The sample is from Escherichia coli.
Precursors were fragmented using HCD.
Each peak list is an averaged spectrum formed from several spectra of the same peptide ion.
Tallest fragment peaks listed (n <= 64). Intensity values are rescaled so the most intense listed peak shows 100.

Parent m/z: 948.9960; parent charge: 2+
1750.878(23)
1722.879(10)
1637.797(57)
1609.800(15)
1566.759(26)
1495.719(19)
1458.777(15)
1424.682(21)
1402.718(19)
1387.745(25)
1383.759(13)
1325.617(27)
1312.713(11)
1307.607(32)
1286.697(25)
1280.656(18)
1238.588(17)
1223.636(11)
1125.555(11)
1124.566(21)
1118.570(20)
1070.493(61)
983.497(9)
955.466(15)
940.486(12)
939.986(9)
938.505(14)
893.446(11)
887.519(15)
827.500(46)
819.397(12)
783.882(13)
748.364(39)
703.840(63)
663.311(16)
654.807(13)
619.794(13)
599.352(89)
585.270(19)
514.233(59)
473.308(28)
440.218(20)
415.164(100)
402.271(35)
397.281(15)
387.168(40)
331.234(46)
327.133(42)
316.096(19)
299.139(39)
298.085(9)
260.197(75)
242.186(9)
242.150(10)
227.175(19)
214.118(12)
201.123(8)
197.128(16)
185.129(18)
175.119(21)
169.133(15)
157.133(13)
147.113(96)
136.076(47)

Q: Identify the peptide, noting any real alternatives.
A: C[+39.9949]TAVVADVRDPASVAAAIK
How sure: 99%

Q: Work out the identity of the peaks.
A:
y1	147.113
internal AI-CO	157.133
internal AI	185.129
internal AAA	214.118
internal VAA	242.150
y2-H2O	242.186
y2	260.197
b3-H2O	298.085
b3	316.096
y3	331.234
a4	387.168
y4	402.271
b4	415.164
internal RDPA	440.218
y5	473.308
b5	514.233
b6	585.270
y12(2+)	599.352
b12(2+)	619.794
b13(2+)	663.311
b14-H2O(2+)	703.840
b15(2+)	748.364
b16(2+)	783.882
b17(2+)	819.397
y9	827.500
precursor-H2O(2+)	939.986
precursor-NH3(2+)	940.486
b9	955.466
b10	1070.493
b12	1238.588
b13-H2O	1307.607
y13	1312.713
b13	1325.617
y14	1383.759
b14	1424.682
b15	1495.719
b16	1566.759
a17	1609.800
b17	1637.797
a18	1722.879
b18	1750.878